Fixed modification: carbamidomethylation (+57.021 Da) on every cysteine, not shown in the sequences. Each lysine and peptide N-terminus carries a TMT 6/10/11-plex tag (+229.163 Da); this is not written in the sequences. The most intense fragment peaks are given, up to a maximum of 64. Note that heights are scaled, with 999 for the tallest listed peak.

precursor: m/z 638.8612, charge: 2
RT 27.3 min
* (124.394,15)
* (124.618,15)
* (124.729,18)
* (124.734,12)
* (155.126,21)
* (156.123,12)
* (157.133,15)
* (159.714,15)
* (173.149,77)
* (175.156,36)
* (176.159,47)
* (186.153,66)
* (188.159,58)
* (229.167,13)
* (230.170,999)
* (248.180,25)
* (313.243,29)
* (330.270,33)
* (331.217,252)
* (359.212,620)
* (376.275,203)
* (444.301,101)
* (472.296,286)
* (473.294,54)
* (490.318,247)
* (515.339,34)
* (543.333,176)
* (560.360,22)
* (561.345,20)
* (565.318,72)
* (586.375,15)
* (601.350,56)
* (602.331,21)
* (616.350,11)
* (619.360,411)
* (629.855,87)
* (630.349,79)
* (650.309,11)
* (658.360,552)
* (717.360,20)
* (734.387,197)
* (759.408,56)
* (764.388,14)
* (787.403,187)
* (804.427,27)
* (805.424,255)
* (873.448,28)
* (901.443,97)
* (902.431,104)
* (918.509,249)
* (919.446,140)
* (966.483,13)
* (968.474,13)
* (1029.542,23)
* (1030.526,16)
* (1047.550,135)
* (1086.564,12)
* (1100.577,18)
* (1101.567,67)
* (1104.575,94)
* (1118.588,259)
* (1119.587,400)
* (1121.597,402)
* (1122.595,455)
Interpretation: ELADENK (very strong)
Modified residues: only the fixed ones; Calculated mass: 1275.7076 Da; Precursor mass error: +0.2 ppm; Intensity explained: 65%; Species: Rattus norvegicus; Precursor neutral mass: 1275.708 Da; Residues the ladder does not order: none
Annotated peaks: 376.28 y1; 490.32 y2; 619.36 y3; 734.39 y4; 805.42 y5; 918.51 y6; 359.21 b1; 472.30 b2; 543.33 b3; 658.36 b4; 787.40 b5; 901.44 b6; 473.29 y2-NH3; 601.35 y3-H2O; 602.33 y3-NH3; 717.36 y4-NH3; 331.22 a1; 444.30 a2; 515.34 a3; 759.41 a5; 873.45 a6; 629.86 p-H2O^2; 630.35 p-NH3^2; 230.17 whole tag

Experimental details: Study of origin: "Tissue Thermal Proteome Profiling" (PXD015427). Derived from Rattus norvegicus. Digestion was done with trypsin. Fragmentation by HCD; spectra measured on Q Exactive.